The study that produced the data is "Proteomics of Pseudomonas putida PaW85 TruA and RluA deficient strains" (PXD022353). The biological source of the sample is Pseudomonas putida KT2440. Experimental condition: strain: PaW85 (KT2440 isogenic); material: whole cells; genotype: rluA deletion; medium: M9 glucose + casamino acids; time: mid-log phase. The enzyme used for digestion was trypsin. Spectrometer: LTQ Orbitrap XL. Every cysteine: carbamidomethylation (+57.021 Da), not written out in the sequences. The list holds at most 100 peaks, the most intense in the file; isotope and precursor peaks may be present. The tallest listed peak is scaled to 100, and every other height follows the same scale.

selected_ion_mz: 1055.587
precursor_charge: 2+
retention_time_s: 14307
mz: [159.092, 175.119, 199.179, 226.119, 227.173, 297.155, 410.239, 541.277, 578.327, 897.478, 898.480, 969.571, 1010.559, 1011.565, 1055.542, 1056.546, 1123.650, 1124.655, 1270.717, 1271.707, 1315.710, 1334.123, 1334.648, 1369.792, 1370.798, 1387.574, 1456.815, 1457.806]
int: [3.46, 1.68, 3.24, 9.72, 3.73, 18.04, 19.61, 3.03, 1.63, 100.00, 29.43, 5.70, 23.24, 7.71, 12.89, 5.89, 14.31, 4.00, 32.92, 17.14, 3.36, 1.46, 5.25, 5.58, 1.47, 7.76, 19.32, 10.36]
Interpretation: LMPQALSVFILPPSQEALR [90%]
Modifications: none
Molecular formula: C97H160N24O26S
Intensity explained: 83%
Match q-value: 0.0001
Observed mass: 2109.159 Da
Order taken from the database: L1-A5, P12-L18
Fragment assignments: 175.119 -> y1, 897.478 -> y8, 1010.559 -> y9, 1123.650 -> y10, 1270.717 -> y11, 1369.792 -> y12, 1456.815 -> y13, 541.277 -> b5, 199.179 -> internal IL-CO, 226.119 -> internal PQ, 227.173 -> internal IL, 297.155 -> internal PQA, 410.239 -> internal PQAL, 898.480 -> y8 M+1, 1011.565 -> y9 M+1, 1124.655 -> y10 M+1, 1370.798 -> y12 M+1, 1457.806 -> y13 M+1